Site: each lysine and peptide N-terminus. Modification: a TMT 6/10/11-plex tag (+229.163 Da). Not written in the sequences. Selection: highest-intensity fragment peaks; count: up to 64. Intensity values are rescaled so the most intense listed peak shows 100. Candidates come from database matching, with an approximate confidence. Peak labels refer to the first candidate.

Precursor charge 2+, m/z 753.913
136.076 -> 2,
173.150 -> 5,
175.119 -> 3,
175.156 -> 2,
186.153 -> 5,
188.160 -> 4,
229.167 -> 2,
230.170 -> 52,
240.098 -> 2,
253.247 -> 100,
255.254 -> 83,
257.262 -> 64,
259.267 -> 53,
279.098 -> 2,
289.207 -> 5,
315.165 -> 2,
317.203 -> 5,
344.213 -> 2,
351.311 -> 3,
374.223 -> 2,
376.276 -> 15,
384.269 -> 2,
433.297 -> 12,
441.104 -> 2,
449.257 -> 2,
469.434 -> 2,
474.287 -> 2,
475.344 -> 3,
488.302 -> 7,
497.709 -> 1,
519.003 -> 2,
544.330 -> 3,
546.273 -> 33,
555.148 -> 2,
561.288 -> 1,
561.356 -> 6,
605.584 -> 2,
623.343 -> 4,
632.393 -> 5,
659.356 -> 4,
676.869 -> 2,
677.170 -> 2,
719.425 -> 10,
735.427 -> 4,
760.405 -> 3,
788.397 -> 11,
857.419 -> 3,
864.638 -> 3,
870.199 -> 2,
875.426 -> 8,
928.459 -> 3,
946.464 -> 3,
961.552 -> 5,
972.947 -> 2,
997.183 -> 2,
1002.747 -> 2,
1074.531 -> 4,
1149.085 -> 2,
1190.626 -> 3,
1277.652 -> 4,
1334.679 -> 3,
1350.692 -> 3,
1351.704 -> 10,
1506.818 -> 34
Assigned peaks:
* 230.170 = tag ion
* 289.207 = a1
* 317.203 = b1
* 374.223 = b2
* 376.276 = y1
* 433.297 = y2
* 544.330 = y3-NH3
* 546.273 = b4
* 561.356 = y3
* 632.393 = y4
* 659.356 = b5
* 719.425 = y5
* 760.405 = a6
* 788.397 = b6
* 857.419 = b7-H2O
* 875.426 = b7
* 928.459 = b8-H2O
* 946.464 = b8
* 961.552 = y7
* 1074.531 = b9
* 1190.626 = y10
* 1506.818 = p
Assignment: SGGDLESAQGK
Estimated confidence: 0.99
Molecular formula: C57[13C]8H109N15[15N]2O23
Calculated monoisotopic mass: 1505.8091 Da
Bond coverage: 9 of 10
Protein match: ATP citrate synthase (KIW84_014433, A0A9D5BMQ5)
Organism: Pisum sativum
Observed mass: 1505.811 Da
Residues whose order the peaks leave open: G3-D4

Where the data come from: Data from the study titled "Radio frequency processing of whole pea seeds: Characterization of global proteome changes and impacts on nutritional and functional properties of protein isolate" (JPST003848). Sample source (organism): Lathyrus oleraceus subsp. oleraceus. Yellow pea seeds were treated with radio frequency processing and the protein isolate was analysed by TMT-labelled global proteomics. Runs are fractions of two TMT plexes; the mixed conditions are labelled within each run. The sample: material: seed protein isolate. The proteins underwent trypsin digestion. Mass spectrometer used: Q Exactive.